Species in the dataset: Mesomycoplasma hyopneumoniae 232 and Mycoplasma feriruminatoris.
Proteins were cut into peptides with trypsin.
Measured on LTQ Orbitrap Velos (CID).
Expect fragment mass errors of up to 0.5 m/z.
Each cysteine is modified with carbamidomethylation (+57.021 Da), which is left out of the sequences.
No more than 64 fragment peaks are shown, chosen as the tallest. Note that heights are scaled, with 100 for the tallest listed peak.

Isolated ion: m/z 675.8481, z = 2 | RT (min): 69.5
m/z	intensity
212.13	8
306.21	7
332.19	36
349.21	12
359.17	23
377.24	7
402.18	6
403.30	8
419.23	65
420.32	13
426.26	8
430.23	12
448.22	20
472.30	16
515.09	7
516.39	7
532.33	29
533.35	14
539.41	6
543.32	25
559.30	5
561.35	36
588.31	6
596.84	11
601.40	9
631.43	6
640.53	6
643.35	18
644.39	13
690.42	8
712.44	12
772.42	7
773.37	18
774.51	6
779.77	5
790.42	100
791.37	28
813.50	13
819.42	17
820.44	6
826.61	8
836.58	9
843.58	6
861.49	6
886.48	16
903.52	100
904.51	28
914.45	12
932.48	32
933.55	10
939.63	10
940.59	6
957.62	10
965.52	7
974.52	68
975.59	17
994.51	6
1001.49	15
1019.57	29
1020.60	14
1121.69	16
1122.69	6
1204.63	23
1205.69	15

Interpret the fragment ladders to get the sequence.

Precursor m/z = 675.8481, charge = 2+, neutral mass = 1349.682 Da.

Series: y; read from: C-terminus; start: water plus a proton (19.018):
y(n) 332.19: +313.17 = a gap that this step does not resolve
y(n) 419.23: +87.04 = S
y(n) 532.33: +113.10 = L/I
y(n) 790.42: +258.09 = maybe E + E
y(n) 903.52: +113.10 = L/I
y(n) 974.52: +71.00 = A
y(n) 1121.69: +147.17 = F
Step from the last y ion to MH+: 229.00 = a gap (could be D + N, or K/Q + T, in either order)

b series | from N-terminus | start H+ (1.007):
b(n) 377.24: +376.23 = a gap that this step does not resolve
b(n) 448.22: +70.98 = A
b(n) 561.35: +113.13 = L/I
b(n) 690.42: +129.07 = E
b(n) 819.42: +129.00 = E
b(n) 932.48: +113.06 = L/I
b(n) 1019.57: +87.09 = S
b(n) 1204.63: +185.06 = a gap (could be A + N, or G + K/Q, in either order)
Gap between the last b ion and the whole peptide (MH+, less water): 128.05 = K/Q

Sequence with mass gaps: [229.00]FALEELS[185.06](K/Q). L stands for leucine or isoleucine, which have the same mass.

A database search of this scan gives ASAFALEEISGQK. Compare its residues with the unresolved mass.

229.00 = ASA (calculated 229.106)
185.06 = GQ (calculated 185.080)
Peptide mass: 1349.683 Da (calculated).

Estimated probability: 99%
Assignments: [(212.13, "b3-H2O"), (332.19, "y3"), (349.21, "a4"), (359.17, "b4-H2O"), (377.24, "b4"), (402.18, "y4-NH3"), (419.23, "y4"), (420.32, "y4+i"), (430.23, "b5-H2O"), (448.22, "b5"), (532.33, "y5"), (543.32, "b6-H2O"), (561.35, "b6"), (596.84, "y11^2"), (631.43, "y12-H2O^2"), (640.53, "y12^2"), (643.35, "y6-H2O"), (690.42, "b7"), (772.42, "y7-H2O"), (773.37, "y7-NH3"), (774.51, "y7-NH3+i"), (790.42, "y7"), (791.37, "y7+i"), (819.42, "b8"), (820.44, "b8+i"), (886.48, "y8-NH3"), (903.52, "y8"), (904.51, "y8+i"), (914.45, "b9-H2O"), (932.48, "b9"), (933.55, "b9+i"), (974.52, "y9"), (975.59, "y9+i"), (1001.49, "b10-H2O"), (1019.57, "b10"), (1020.60, "b10+i"), (1121.69, "y10"), (1122.69, "y10+i"), (1204.63, "b12"), (1205.69, "b12+i")]